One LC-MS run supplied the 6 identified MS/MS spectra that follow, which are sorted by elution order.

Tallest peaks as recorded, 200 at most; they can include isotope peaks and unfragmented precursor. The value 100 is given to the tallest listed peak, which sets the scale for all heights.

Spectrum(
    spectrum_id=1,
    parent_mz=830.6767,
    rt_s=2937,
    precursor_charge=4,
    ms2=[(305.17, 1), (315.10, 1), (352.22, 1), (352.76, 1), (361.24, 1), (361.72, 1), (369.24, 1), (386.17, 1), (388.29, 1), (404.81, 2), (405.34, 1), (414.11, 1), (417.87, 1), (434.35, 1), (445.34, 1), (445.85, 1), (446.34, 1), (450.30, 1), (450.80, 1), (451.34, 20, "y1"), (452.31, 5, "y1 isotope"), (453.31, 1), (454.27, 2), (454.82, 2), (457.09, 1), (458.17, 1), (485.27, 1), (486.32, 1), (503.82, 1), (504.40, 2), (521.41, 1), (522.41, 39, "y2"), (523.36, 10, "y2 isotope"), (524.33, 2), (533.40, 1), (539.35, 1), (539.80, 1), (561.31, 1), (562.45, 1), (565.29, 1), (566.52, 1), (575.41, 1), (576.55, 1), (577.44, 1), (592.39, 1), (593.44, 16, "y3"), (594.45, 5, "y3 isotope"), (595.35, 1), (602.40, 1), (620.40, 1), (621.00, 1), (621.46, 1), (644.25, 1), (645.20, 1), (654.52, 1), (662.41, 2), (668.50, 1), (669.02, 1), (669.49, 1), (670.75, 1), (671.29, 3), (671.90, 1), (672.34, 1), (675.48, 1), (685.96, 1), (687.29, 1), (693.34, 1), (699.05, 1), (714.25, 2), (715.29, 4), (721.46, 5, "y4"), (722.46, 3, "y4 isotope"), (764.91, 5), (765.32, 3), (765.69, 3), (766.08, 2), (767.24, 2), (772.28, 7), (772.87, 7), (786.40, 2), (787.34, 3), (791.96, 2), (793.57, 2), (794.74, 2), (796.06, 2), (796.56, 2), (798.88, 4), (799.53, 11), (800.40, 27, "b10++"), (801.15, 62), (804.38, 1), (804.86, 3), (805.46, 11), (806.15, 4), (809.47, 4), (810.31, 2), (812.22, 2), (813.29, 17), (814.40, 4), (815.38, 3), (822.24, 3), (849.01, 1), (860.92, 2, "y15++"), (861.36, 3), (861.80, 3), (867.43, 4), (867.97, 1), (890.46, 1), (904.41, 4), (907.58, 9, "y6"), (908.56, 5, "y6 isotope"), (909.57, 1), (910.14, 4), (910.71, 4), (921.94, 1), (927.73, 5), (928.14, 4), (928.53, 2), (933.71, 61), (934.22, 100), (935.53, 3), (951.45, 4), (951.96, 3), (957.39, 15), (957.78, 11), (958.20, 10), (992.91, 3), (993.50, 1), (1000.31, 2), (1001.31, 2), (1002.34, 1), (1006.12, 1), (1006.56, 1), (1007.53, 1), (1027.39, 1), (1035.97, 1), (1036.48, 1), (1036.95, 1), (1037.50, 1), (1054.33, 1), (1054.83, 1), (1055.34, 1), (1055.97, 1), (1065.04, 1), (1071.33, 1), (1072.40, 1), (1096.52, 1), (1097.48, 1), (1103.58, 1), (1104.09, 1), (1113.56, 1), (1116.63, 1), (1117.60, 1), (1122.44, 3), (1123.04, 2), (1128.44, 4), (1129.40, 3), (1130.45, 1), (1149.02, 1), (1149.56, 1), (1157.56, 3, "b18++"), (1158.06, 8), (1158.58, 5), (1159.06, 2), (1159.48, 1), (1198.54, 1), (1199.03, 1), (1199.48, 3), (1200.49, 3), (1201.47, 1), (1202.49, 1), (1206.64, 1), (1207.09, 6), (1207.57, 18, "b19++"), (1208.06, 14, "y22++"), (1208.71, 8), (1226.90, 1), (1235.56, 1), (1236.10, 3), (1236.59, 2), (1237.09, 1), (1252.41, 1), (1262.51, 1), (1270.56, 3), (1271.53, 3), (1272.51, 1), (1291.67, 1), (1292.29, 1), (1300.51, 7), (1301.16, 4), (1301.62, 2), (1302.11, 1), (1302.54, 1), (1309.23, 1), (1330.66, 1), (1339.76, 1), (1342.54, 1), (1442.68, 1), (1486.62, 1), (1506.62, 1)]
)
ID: [+304.2071]-AK[+304.2071]PC[+57.0215]SSTSTAPN[+0.9840]GDSGDAVGEQAAK[+304.2071]
Certainty: 0.85
Lower-ranked matches: other, probability 0.15
Modified residues: a TMTpro tag on the N-terminus, a TMTpro tag on K2, carbamidomethylation on C4, deamidation on N12 and a TMTpro tag on K25; Molecular formula: C119[13C]21H230N32[15N]6O51S; Theoretical neutral mass: 3318.6819 Da; Bonds covered: 8 of 24; Order not fixed by the main ion series: A1-P3, C4-A10, P11-A18, G20-E21

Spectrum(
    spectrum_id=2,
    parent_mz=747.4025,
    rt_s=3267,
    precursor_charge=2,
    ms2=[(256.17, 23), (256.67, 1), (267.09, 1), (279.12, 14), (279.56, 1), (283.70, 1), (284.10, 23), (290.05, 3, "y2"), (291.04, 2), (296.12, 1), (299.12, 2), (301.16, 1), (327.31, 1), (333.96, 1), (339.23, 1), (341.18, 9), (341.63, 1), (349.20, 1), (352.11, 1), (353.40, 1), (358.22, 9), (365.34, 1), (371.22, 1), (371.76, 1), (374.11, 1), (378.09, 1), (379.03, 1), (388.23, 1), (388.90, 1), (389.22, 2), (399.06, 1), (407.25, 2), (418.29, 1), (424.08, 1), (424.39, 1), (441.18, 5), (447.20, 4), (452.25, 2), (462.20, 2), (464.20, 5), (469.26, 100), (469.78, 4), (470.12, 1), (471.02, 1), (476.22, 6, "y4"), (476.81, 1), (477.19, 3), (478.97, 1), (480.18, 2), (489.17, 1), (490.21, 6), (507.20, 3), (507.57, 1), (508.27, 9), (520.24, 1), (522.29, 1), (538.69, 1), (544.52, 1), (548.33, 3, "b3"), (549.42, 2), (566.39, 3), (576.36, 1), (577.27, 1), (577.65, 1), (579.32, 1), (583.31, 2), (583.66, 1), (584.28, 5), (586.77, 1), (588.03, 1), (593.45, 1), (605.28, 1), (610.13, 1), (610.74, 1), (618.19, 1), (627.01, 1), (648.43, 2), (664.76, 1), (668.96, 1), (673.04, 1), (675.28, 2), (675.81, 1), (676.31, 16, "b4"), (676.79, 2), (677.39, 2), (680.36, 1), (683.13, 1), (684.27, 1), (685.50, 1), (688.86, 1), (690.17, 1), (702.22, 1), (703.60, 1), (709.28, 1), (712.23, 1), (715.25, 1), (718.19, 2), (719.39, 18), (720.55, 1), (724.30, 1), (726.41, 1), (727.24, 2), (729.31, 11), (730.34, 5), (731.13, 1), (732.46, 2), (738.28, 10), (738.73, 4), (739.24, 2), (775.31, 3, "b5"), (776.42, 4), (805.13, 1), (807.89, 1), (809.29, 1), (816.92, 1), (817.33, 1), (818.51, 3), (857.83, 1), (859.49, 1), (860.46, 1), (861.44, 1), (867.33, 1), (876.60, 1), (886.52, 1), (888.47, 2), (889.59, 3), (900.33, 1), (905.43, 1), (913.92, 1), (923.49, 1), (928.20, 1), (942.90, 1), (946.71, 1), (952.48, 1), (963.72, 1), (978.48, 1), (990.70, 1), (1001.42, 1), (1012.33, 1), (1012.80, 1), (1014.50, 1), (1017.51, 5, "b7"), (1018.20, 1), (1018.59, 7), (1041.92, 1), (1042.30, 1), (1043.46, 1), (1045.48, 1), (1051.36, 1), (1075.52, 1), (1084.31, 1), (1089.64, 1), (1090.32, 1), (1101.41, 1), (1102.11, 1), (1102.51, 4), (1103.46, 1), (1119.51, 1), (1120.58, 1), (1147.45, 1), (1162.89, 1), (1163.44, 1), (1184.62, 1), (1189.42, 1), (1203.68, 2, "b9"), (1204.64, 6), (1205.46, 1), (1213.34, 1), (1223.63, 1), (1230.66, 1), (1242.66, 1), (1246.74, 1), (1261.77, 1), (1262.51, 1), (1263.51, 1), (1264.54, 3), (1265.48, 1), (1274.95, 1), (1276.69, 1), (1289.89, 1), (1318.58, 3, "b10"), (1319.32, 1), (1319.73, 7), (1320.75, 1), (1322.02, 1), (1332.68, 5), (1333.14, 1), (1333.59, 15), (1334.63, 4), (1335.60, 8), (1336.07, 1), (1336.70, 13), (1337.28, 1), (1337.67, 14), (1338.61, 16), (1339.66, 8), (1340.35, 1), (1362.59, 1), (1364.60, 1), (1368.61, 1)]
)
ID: [+304.2071]-SGVQVLEGEDR selected as M+1
Certainty: 0.90
Modified residues: a TMTpro tag on the N-terminus; Molecular formula: C56[13C]7H106N16[15N]2O23; Theoretical neutral mass: 1491.7854 Da; Bonds covered: 6 of 10; Order not fixed by the main ion series: S1-V3, L6-E7, G8-E9

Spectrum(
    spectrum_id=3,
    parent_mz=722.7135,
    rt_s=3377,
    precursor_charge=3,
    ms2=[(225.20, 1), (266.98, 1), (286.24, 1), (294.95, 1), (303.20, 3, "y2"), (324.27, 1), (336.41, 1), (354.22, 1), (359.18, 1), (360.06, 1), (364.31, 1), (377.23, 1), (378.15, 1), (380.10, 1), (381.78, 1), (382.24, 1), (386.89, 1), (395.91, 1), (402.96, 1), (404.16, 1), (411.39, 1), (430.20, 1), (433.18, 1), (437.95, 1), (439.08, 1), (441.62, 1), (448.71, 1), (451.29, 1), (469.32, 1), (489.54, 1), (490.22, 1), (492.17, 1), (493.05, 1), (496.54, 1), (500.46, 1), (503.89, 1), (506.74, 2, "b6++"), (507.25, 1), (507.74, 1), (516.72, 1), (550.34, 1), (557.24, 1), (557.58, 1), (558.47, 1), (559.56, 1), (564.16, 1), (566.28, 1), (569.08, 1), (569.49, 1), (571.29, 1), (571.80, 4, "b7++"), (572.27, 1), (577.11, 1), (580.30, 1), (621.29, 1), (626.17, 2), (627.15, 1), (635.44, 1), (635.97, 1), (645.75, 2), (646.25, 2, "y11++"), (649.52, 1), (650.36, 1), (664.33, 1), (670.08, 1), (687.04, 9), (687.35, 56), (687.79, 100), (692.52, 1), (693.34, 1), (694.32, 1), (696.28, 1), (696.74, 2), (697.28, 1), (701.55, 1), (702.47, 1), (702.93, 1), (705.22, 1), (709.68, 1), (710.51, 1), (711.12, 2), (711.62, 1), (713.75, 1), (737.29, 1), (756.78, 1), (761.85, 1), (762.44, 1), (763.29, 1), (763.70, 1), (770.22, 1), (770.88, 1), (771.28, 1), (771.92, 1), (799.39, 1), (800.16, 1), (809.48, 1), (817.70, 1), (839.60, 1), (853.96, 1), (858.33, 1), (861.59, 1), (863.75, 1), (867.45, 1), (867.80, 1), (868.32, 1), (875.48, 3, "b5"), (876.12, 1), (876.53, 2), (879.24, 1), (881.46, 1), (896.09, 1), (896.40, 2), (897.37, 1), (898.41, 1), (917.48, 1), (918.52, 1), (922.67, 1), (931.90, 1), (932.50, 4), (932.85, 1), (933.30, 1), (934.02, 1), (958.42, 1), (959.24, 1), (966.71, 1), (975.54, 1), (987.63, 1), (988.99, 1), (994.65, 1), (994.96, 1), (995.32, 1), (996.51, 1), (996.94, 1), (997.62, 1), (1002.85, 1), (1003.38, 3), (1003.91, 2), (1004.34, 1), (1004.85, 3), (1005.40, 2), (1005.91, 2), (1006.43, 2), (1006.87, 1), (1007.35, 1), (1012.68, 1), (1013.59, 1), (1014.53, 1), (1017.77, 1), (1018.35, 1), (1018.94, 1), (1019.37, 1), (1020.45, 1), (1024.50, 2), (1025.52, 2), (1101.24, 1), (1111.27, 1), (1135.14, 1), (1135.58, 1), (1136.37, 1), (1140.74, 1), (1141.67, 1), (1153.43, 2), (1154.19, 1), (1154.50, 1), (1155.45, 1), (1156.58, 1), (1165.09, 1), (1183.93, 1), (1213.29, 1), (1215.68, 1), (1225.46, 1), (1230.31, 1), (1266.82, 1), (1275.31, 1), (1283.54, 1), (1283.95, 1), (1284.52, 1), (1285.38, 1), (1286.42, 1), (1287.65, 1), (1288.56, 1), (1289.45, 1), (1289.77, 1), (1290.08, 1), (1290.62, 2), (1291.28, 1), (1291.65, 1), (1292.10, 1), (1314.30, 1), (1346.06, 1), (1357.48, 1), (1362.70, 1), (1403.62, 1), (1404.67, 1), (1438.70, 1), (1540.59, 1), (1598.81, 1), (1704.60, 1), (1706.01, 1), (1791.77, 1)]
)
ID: [+304.2071]-ALC[+57.0215]ILHEQGNVGHEQR selected as M+1
Certainty: 0.90
Modified residues: a TMTpro tag on the N-terminus and carbamidomethylation on C3; Molecular formula: C85[13C]7H150N28[15N]2O28S; Theoretical neutral mass: 2164.1132 Da; Bonds covered: 4 of 15; Order not fixed by the main ion series: A1-L5, Q8-E14, Q15-R16

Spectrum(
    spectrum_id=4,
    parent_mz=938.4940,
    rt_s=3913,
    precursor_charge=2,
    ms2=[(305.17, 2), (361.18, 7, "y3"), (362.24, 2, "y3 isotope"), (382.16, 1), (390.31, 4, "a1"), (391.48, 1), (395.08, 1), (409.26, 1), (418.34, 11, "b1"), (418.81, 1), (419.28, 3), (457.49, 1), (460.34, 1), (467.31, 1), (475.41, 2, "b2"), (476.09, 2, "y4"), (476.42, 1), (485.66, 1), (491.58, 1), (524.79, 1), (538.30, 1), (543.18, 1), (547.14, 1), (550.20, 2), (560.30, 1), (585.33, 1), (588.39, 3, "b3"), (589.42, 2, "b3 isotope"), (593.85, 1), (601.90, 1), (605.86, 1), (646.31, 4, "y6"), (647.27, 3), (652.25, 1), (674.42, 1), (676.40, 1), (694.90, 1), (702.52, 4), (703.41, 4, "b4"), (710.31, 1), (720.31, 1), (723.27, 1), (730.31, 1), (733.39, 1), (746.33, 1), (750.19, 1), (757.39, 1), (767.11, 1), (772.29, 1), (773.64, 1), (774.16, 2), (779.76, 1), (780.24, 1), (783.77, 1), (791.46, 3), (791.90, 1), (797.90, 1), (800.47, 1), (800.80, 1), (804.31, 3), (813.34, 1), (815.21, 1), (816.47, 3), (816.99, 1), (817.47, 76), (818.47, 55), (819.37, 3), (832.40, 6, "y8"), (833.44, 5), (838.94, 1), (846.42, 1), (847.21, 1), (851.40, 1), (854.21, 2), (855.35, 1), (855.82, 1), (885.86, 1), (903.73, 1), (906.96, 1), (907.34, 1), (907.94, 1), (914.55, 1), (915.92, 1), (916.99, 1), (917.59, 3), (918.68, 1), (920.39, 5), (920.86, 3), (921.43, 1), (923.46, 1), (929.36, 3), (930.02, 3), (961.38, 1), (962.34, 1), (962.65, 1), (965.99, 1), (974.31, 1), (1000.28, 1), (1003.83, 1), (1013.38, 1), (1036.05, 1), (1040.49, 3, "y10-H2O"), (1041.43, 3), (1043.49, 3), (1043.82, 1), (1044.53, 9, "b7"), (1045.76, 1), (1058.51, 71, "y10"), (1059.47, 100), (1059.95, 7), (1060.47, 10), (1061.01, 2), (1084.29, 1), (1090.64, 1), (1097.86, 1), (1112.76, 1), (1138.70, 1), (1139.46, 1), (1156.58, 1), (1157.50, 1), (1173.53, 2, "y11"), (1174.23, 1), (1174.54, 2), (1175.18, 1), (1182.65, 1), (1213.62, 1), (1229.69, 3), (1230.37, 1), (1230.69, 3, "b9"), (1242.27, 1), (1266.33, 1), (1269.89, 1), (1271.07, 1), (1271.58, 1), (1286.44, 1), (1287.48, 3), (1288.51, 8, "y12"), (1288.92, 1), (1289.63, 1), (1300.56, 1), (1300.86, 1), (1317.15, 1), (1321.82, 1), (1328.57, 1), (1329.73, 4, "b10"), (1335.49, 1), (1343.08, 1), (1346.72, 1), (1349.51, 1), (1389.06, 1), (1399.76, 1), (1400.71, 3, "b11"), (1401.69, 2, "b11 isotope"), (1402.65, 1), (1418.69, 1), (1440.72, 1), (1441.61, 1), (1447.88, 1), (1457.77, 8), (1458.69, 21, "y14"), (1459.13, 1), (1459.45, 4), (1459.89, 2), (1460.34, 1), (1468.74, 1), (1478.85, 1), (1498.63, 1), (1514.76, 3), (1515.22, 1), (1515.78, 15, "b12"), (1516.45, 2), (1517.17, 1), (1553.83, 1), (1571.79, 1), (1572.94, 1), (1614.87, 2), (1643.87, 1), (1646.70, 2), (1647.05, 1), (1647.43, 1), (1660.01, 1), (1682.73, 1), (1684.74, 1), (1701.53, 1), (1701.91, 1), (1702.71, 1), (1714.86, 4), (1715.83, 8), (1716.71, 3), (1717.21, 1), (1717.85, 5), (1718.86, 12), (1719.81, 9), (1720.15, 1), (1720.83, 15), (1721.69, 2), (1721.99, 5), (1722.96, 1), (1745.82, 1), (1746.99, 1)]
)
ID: [+304.2071]-IGLN[+0.9840]DPEGEVADVSR
Certainty: 0.90
Modified residues: a TMTpro tag on the N-terminus and deamidation on N4; Molecular formula: C73[13C]7H131N19[15N]2O30; Theoretical neutral mass: 1874.9546 Da; Bonds covered: 10 of 14; Order not fixed by the main ion series: P6-E7, G8-E9, V13-R15

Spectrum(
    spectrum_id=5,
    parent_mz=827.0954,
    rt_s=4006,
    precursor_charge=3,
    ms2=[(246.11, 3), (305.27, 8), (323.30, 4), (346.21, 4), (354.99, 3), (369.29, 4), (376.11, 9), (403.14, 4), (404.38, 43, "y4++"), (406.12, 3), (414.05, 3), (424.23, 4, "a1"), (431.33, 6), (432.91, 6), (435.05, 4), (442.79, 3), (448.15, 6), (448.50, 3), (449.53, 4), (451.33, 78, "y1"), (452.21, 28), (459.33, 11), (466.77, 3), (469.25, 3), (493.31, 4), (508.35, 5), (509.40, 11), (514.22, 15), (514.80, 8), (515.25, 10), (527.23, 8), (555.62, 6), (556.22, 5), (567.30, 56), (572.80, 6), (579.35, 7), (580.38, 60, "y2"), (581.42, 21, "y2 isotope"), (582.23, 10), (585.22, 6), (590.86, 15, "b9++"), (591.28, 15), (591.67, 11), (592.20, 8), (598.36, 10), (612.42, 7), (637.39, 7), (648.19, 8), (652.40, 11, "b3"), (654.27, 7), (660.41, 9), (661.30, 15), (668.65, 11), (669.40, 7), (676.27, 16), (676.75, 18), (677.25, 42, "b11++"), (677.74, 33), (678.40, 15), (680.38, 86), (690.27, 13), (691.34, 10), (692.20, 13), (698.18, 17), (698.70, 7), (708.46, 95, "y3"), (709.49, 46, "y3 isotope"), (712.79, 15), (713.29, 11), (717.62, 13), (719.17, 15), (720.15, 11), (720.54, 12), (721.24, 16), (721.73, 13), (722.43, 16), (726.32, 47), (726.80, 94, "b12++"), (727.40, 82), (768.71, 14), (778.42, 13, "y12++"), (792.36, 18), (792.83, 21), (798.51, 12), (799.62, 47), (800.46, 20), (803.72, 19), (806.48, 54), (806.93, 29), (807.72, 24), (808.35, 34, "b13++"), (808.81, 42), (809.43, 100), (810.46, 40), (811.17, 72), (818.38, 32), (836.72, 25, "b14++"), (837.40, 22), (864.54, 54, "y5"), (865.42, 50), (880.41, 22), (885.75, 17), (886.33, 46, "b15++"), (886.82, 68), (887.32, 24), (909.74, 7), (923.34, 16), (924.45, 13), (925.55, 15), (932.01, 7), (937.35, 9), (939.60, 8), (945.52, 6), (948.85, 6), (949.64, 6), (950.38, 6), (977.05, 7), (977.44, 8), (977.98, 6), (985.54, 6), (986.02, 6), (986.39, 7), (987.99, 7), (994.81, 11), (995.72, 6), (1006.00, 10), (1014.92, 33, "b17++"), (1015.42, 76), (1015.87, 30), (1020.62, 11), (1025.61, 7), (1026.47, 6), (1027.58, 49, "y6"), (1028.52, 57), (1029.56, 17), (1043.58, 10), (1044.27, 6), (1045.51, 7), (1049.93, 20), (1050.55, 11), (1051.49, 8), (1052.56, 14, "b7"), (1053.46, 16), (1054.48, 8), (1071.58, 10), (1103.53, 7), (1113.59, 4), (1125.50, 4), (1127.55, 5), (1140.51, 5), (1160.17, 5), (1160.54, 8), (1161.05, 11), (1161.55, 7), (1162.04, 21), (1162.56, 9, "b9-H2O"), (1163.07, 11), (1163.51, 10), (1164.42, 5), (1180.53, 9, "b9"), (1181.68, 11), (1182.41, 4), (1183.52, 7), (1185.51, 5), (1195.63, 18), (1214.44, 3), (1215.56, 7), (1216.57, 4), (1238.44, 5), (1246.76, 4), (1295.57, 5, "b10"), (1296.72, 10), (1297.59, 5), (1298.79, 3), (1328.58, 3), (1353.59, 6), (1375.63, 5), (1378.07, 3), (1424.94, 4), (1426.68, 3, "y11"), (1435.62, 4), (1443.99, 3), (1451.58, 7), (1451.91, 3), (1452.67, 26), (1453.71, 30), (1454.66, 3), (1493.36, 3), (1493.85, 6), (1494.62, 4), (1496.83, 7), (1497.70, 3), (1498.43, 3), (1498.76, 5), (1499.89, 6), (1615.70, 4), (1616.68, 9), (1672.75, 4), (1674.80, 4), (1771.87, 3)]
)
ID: [+304.2071]-M[+15.9949]SLDGVEGADGVYGVQEK[+304.2071] selected as M+1
Certainty: 0.99
Modified residues: a TMTpro tag on the N-terminus, oxidation on M1 and a TMTpro tag on K18; Molecular formula: C94[13C]14H174N22[15N]4O37S; Theoretical neutral mass: 2477.2605 Da; Bonds covered: 12 of 17; Order not fixed by the main ion series: M1-L3, D4-V6, G8-A9

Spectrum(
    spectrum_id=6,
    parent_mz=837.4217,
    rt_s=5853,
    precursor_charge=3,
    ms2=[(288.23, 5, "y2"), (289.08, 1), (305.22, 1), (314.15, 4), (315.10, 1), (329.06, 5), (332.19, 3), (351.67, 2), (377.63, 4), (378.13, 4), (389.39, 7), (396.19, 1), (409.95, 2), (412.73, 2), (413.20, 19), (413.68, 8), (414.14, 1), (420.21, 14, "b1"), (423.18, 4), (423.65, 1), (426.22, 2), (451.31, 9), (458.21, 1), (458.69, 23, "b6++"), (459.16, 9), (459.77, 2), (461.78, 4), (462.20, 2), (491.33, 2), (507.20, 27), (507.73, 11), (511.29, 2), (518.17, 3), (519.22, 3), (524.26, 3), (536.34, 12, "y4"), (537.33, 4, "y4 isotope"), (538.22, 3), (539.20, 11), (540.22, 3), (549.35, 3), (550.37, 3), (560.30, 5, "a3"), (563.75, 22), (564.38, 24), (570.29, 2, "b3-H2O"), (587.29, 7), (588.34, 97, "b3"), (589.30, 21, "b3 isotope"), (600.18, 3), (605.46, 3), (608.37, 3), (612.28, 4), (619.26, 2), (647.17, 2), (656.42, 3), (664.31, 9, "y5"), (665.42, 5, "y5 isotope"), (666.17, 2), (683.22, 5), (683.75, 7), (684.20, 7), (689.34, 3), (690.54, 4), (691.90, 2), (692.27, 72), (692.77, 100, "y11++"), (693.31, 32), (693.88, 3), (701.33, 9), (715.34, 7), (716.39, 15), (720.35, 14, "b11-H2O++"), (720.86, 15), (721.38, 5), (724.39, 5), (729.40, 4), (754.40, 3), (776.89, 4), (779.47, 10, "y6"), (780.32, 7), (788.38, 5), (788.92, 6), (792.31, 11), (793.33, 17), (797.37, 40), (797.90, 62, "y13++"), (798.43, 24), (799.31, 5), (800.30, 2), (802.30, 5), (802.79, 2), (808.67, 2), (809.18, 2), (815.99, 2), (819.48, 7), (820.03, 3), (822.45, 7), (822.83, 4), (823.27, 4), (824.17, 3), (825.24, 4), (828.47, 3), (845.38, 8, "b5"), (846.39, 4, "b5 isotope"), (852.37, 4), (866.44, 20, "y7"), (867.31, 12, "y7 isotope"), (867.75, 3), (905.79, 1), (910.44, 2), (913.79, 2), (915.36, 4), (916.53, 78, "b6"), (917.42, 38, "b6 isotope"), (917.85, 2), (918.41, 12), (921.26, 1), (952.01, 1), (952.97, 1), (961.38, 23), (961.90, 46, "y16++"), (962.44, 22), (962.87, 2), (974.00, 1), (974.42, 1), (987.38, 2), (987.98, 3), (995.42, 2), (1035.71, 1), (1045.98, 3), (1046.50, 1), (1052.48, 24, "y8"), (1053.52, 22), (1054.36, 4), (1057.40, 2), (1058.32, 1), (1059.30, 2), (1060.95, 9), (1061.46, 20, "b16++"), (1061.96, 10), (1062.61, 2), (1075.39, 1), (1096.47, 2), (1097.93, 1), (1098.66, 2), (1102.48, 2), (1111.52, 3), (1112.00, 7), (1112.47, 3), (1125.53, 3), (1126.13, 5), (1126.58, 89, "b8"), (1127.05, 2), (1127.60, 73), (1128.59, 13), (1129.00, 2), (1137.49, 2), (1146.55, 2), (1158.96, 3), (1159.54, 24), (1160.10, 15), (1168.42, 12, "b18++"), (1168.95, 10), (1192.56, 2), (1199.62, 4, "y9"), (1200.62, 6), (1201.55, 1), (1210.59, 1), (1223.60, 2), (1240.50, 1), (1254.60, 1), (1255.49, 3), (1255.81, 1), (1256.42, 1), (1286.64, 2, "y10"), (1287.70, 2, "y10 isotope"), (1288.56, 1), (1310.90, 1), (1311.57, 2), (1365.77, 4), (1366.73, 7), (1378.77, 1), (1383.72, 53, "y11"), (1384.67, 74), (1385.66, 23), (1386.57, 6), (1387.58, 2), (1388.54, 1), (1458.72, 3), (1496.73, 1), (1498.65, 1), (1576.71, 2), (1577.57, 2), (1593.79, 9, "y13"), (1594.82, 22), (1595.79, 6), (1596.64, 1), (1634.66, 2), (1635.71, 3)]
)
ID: [+304.2071]-DPAPC[+57.0215]APLPSFWSDQFTLR selected as M+1
Certainty: 0.99
Modified residues: a TMTpro tag on the N-terminus and carbamidomethylation on C5; Molecular formula: C109[13C]7H170N26[15N]2O32S; Theoretical neutral mass: 2508.2432 Da; Bonds covered: 15 of 18; Order not fixed by the main ion series: P2-A3, P4-C5, P7-L8

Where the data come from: Sampled organism(s): Streptomyces formicae. Sample conditions: material: whole-cell biomass; medium: SFM agar; time: 5 days growth. The enzyme used for digestion was trypsin. Recorded with CID fragmentation (instrument: Orbitrap Eclipse). Fragments were measured at unit resolution, so match them within 0.5 m/z.